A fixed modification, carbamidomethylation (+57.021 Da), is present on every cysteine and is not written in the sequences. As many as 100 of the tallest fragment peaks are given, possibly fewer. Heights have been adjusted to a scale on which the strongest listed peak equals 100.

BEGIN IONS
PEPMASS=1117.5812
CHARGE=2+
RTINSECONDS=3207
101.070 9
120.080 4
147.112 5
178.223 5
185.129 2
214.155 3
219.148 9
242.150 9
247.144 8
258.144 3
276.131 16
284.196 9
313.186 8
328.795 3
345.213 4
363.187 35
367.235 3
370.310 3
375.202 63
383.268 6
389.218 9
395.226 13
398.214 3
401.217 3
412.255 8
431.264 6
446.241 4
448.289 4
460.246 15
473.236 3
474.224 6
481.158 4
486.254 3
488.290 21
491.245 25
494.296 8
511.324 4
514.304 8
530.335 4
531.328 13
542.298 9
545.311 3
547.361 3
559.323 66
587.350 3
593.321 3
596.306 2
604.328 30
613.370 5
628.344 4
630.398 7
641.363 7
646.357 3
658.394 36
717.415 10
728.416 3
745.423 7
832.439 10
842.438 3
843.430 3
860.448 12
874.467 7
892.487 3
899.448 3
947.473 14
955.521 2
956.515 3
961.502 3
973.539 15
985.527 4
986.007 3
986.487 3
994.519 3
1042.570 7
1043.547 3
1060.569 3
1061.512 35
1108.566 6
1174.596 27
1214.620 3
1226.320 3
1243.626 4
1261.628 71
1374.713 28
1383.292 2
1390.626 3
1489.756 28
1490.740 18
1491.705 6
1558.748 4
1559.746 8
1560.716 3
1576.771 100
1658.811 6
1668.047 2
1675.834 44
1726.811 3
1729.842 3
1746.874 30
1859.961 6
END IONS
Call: VFQLAVSDLSLNDDILQSEK (confidence 99%)
Modified residues: none | Formula: C98H160N24O35 | Monoisotopic mass: 2233.1478 Da | Matched intensity: 81% | Bond coverage: 17 of 19 | Measured neutral mass: 2233.148 Da
Fragment matches:
  1576.77 y14
  1261.63 y11
  559.32 b5
  375.20 b3
  1675.83 y15
  658.39 b6
  1061.51 y9
  363.19 y3
  604.33 y5
  1746.87 y16
  1489.76 y13
  1374.71 y12
  1174.60 y10
  491.25 y4
  488.29 b4
  973.54 b9
  947.47 y8
  531.33 a5
  860.45 b8
  832.44 y7
  717.42 y6
  389.22 int. FQL
  242.15 int. QL
  542.30 b5-NH3
  219.15 a2
  284.20 int. LAV
  101.07 imm. Q
  247.14 b2
  412.26 int. QLAV
  1559.75 y14-NH3
  313.19 int. QLA
  641.36 b6-NH3
  745.42 b7
  630.40 a6
  1042.57 b10-H2O
  474.22 y4-NH3
  1658.81 y15-NH3
  1859.96 y17
  1108.57 p-H2O 2+
  147.11 y1
  1558.75 y14-H2O
  1243.63 y11-H2O
  120.08 imm. F
  1060.57 b10
  258.14 y2-H2O
  843.43 b8-NH3
  842.44 b8-H2O
  994.52 y18 2+
  1043.55 b10-NH3
  986.01 y18-NH3 2+
  473.24 y4-H2O
  956.52 b9-NH3
  214.16 int. QL-CO
  1729.84 y16-NH3
  955.52 b9-H2O
  185.13 int. LA

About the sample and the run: The sample: run type: standard. Fragmentation was done with HCD. Sample: chemically synthesised peptides.